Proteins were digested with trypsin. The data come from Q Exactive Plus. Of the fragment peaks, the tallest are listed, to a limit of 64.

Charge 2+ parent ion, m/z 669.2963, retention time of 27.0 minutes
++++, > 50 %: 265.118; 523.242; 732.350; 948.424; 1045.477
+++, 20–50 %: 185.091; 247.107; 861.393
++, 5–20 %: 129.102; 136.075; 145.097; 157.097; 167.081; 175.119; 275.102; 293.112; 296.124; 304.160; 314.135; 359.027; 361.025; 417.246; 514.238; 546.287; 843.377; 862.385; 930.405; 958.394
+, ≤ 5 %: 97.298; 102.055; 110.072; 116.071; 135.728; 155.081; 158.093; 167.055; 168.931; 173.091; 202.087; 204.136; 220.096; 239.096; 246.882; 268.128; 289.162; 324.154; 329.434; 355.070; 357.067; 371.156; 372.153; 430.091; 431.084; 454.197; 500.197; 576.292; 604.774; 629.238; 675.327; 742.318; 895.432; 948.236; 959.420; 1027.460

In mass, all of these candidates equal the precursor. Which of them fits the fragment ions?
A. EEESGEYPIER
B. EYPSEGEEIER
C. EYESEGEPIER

(B)

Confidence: 99%
Peak assignments:
ion	m/z
y1 +R	175.119
y2 +E	304.160
y3 +I	417.246
y4 +E	546.287
y5 +E	675.327
y6 +G	732.350
y7 +E	861.393
y8 +S	948.424
y9 +P	1045.477
y9²⁺	523.242
y10²⁺ +Y	604.774
b2 +EY	293.112
y1-NH3	158.093
y7-H2O	843.377
y9-H2O	1027.460
y9-H2O²⁺	514.238
b2-H2O	275.102
b3-H2O	372.153
a1	102.055
a2	265.118
int. PS-CO	157.097
int. PS-H2O	167.081
int. PS	185.091
int. PSE-H2O	296.124
int. PSE	314.135
int. PSEG	371.156
int. PSEGE	500.197
int. PSEGEE	629.238
Imm-Y	136.075